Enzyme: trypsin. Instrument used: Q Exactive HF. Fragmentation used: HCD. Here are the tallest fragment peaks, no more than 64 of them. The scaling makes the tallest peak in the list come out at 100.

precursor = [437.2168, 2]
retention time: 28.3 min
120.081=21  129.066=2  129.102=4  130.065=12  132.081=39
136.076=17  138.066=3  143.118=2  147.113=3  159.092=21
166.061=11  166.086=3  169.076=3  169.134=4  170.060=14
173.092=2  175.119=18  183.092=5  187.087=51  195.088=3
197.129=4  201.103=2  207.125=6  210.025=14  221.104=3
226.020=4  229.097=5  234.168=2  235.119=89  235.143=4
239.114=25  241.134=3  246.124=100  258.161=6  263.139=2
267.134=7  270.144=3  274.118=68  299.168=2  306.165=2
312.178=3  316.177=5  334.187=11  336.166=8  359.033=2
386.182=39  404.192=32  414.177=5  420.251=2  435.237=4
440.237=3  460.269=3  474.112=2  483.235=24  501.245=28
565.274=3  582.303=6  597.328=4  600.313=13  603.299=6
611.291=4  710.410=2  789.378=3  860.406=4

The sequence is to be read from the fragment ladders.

The precursor ion at m/z 437.2168 carries charge 2+, so its neutral mass is 872.419 Da.

From the C-terminus, the y series, with water plus one proton (19.018) as its origin:
y1 166.086: +147.068 = F
y2 267.134: +101.048 = T
y3 404.192: +137.058 = H
y4 501.245: +97.053 = P
y5 600.313: +99.068 = V
From the last y ion to the intact peptide (MH+): 273.11 = a gap consistent with C(+57.02) + L/I, or S + W

Sequence with mass gaps: {273.11}VPHTF.

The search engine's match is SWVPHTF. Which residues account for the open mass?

SW accounts for the 273.11 gap (calc. 273.111).
The whole peptide comes to 872.418 Da, against 872.419 measured.

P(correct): 0.98
Annotated peaks: imm(F) at 120.081; imm(W) at 159.092; y1 at 166.086; internal VP-CO at 169.134; internal VP at 197.129; internal PH-CO at 207.125; internal HT-H2O at 221.104; internal PH at 235.119; internal HT at 239.114; a2 at 246.124; y2 at 267.134; b2 at 274.118; internal VPH at 334.187; internal PHT at 336.166; y3-H2O at 386.182; y3 at 404.192; internal VPHT at 435.237; y4-H2O at 483.235; y4 at 501.245; y5-H2O at 582.303; y5 at 600.313